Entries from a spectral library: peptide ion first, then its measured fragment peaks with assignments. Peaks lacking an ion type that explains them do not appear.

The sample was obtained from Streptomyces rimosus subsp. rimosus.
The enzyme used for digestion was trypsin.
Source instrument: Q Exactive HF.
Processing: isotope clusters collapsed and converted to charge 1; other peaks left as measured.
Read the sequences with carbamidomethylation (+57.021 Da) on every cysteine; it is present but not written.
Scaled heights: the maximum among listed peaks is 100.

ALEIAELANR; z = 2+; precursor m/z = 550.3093
84.045 (7) <imm. E-H2O>
86.097 (100) <imm. L/I>
102.056 (14) <imm. E>
112.088 (3) <imm. R-NH3>
157.134 (34) <a2>
158.093 (3) <y1-NH3>
175.120 (18) <y1>
185.129 (32) <b2>
289.162 (3) <y2>
314.172 (17) <b3>
360.201 (7) <y3>
473.286 (10) <y4>
602.328 (11) <y5>
673.365 (31) <y6>
786.452 (19) <y7>
915.492 (16) <y8>
Reliability: confident, 99%

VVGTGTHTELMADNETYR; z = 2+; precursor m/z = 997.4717
171.147 (20) <a2>
175.119 (49) <y1>
199.142 (11) <b2>
339.201 (12) <b4-H2O>
439.226 (13) <y3>
624.339 (21) <a7>
634.327 (13) <b7-H2O>
652.338 (24) <b7>
665.292 (9) <y5-NH3>
682.316 (60) <y5>
753.385 (9) <b8>
797.340 (24) <y6>
860.877 (20) <y15-H2O(2+)>
868.378 (74) <y7>
882.423 (29) <b9>
889.398 (30) <y16-H2O(2+)>
889.883 (18) <y16-NH3(2+)>
939.432 (10) <y17-NH3(2+)>
995.508 (15) <b10>
999.426 (49) <y8>
1112.499 (55) <y9>
1126.546 (12) <b11>
1241.545 (86) <y10>
1312.609 (15) <b13>
1342.596 (90) <y11>
1461.633 (33) <y12-H2O>
1479.655 (47) <y12>
1580.681 (12) <y13>
1637.722 (29) <y14>
1795.787 (100) <y16>
1894.848 (20) <y17>
Reliability: confident, 99%

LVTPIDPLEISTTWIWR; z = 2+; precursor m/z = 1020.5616
159.092 (5) <imm. W>
171.113 (3) <internal TP-CO>
175.120 (7) <y1>
183.150 (18) <internal PI-CO>
185.165 (11) <a2>
199.108 (5) <internal TP>
201.124 (2) <internal VT>
211.145 (9) <internal PI>
213.160 (16) <b2>
243.134 (2) <internal LE>
294.182 (2) <internal TPI-H2O>
312.192 (4) <internal TPI>
314.208 (6) <b3>
326.172 (40) <internal PID>
340.188 (9) <internal PLE>
361.199 (5) <y2>
423.225 (2) <internal PIDP>
427.220 (17) <internal TPID>
453.274 (3) <internal PLEI>
455.216 (4) <internal DPLE>
474.284 (3) <y3>
476.216 (2) <internal STTW>
536.313 (2) <internal PIDPL>
660.361 (5) <y4>
665.354 (5) <internal PIDPLE>
761.411 (4) <y5>
862.463 (6) <y6>
932.461 (2) <y7-NH3>
949.491 (26) <y7>
1062.576 (24) <y8>
1191.619 (19) <y9>
1304.703 (7) <y10>
1383.750 (2) <y11-H2O>
1401.758 (100) <y11>
1498.763 (2) <y12-H2O>
1516.785 (34) <y12>
1629.868 (6) <y13>
1726.921 (31) <y14>
1827.968 (9) <y15>
Reliability: confident, 99%